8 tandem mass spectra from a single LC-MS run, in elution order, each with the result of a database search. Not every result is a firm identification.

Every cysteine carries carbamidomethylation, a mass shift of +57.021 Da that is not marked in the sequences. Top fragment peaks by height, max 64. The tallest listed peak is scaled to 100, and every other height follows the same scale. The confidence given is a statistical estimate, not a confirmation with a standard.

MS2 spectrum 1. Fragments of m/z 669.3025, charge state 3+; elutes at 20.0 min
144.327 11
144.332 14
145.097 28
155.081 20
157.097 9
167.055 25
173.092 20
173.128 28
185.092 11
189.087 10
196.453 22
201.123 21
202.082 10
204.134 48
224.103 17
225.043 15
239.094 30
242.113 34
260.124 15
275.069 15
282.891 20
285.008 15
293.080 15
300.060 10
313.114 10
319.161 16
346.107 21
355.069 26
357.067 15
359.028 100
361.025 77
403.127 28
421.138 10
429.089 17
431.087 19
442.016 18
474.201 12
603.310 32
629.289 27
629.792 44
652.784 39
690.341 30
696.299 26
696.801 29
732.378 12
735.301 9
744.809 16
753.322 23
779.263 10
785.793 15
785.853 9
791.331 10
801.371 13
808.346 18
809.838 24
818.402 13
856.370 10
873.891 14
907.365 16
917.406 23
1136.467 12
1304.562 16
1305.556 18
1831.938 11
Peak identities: no ion series assigned
Matches: none found

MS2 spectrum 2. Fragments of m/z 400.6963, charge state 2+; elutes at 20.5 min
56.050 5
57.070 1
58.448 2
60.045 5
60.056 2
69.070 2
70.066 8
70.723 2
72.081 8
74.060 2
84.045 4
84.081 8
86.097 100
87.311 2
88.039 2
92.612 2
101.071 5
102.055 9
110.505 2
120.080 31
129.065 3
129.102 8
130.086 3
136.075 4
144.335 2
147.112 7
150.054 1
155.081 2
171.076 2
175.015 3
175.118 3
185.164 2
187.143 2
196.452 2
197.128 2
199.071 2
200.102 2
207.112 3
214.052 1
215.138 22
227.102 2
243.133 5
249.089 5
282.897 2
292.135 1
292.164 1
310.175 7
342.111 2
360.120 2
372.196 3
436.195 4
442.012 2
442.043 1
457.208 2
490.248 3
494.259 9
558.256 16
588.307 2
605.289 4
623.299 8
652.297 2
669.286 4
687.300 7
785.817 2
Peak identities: no ion series assigned
Matches: none found

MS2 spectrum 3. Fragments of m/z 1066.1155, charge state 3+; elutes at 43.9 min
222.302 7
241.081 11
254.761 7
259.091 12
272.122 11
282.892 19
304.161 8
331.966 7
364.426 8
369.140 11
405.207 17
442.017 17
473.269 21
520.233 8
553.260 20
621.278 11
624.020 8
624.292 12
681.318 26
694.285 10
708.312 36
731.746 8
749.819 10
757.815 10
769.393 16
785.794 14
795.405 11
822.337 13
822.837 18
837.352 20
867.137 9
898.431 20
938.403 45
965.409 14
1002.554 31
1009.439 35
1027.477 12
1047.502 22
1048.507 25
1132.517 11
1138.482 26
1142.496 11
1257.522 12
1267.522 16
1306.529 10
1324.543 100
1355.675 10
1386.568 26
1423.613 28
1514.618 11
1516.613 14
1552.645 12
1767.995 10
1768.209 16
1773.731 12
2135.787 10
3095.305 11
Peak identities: no ion series assigned
Matches: no reliable match

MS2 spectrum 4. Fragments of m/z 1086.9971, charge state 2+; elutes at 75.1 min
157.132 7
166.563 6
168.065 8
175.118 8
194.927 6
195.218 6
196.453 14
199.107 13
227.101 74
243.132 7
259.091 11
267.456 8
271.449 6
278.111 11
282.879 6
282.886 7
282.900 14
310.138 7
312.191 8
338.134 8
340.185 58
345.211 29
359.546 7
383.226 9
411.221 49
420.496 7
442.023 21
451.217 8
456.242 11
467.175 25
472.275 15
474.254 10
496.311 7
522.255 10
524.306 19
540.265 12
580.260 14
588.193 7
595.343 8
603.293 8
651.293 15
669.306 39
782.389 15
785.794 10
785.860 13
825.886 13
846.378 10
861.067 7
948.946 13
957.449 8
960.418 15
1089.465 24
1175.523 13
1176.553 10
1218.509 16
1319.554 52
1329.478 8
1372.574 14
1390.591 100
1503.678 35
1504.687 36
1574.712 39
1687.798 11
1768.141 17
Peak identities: no ion series assigned
Matches: no reliable match

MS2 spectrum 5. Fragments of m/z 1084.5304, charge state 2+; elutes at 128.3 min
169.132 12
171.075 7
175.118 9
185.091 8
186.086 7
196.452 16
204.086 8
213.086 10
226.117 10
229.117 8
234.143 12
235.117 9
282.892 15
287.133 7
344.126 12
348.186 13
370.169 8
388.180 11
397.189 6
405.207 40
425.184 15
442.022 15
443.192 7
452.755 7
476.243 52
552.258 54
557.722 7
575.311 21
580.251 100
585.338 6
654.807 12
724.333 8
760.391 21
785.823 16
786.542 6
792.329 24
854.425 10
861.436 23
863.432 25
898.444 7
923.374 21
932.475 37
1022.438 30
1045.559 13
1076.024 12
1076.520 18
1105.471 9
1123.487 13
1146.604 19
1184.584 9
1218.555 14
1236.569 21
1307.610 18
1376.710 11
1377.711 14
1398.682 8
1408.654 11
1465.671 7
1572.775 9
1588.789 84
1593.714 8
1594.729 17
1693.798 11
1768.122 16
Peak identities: no ion series assigned
Matches: no reliable match

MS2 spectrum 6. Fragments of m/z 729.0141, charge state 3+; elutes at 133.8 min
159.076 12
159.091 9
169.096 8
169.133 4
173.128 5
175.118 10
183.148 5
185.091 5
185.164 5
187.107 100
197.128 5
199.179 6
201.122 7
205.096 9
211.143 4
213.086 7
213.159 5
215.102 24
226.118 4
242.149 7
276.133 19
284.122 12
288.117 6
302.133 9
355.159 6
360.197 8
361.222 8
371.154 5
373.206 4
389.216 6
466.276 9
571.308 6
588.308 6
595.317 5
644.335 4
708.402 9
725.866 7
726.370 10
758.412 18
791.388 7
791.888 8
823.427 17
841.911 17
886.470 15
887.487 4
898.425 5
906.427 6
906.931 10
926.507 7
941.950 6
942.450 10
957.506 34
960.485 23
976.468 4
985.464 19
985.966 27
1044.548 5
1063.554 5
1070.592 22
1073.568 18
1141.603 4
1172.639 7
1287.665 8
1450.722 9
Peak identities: no ion series assigned
Matches: unassigned

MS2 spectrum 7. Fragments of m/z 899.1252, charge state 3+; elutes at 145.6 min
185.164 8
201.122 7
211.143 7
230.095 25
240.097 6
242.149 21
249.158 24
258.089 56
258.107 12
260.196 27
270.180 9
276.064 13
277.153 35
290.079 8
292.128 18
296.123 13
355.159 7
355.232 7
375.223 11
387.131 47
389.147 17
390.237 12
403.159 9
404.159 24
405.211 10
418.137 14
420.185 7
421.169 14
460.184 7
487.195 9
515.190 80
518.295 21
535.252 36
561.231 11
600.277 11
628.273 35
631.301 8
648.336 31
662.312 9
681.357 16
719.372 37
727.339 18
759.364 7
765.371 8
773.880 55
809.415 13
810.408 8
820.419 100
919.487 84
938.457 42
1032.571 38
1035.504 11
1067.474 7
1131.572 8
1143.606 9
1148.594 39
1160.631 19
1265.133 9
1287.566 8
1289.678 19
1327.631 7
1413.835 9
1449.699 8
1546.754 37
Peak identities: no ion series assigned
Matches: no reliable match

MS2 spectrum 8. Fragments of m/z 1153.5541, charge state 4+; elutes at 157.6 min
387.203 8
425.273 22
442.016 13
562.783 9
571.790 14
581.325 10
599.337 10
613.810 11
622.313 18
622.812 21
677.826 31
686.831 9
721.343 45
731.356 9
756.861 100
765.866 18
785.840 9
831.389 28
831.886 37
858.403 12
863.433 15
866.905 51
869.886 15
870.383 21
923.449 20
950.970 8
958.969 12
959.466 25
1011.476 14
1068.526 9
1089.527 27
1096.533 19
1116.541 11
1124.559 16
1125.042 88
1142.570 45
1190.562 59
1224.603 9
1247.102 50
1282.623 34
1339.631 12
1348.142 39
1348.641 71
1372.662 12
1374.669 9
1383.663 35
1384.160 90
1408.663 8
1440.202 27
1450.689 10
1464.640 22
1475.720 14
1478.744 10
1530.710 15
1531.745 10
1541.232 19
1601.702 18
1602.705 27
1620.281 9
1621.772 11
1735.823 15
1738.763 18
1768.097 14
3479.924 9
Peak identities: no ion series assigned
Matches: not identified

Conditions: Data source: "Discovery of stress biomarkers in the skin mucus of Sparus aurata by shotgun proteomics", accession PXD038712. The specimen is from Sparus aurata. Digest: trypsin. MS instrument: Q Exactive.